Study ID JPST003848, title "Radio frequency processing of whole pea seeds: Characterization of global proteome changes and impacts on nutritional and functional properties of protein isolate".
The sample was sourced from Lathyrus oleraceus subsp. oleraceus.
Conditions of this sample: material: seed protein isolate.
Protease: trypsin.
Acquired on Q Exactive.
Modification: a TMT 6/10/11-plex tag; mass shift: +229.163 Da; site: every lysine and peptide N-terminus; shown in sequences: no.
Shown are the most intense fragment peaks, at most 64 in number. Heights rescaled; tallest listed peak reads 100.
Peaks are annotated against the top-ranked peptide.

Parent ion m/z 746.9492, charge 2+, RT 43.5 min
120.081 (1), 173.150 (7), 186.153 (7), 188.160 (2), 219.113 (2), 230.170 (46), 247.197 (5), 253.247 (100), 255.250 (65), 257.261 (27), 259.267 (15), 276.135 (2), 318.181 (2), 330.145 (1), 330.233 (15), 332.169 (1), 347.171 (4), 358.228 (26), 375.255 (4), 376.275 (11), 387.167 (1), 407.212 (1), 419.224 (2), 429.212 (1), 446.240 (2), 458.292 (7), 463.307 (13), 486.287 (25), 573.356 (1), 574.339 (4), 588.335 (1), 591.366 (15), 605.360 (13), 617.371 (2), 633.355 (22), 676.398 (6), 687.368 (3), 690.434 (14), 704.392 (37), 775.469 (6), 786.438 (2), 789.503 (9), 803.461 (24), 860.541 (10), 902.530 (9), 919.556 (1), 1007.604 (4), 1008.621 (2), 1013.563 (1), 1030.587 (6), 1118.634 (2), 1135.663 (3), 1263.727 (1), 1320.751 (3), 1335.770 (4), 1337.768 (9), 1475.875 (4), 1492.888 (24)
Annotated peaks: 230.170: intact tag, 704.392: b4, 358.228: b1, 486.287: b2, 1492.888: parent, 803.461: b5, 633.355: b3, 591.366: y3, 330.233: a1, 690.434: y4, 605.360: a3, 463.307: y2, 376.275: y1, 860.541: y6, 902.530: b6, 789.503: y5, 458.292: a2, 775.469: a5, 676.398: a4, 1030.587: b7, 574.339: y3-NH3, 1007.604: y7, 347.171: internal QFA, 1135.663: y8, 687.368: b4-NH3, 219.113: internal FA, 318.181: internal FAV, 1118.634: y8-NH3, 276.135: internal QF, 786.438: b5-NH3, 446.240: internal QFAV, 573.356: y3-H2O, 1013.563: b7-NH3, 120.081: imm. F
Peptide: QQFAVVQSK
Confidence: 99%
Modified residues: only the fixed ones
Chemical formula: C62[13C]8H115N15[15N]2O18
Calculated mass: 1491.8815 Da
Precursor mass error: +1.6 ppm
Matched intensity: 58%
Bond coverage: 8 of 8
Organism: Pisum sativum